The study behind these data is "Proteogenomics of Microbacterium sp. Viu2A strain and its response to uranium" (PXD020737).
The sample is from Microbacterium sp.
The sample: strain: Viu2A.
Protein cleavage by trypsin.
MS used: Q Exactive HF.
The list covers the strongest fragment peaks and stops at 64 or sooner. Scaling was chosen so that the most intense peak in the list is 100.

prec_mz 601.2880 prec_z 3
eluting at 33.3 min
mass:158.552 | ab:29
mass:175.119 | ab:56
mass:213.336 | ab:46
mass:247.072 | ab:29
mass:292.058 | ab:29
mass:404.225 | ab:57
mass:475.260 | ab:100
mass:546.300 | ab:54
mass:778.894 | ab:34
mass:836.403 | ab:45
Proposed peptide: MDQDEPRGEVVAAGATR - 90%
Calculated mass: 1800.8425 Da
Cleavages seen: 5 of 16
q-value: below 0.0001
Precursor neutral mass: 1800.842 Da
Fragment ions: y1 175.119 | b2 247.072 | y4 404.225 | y5 475.260 | y6 546.300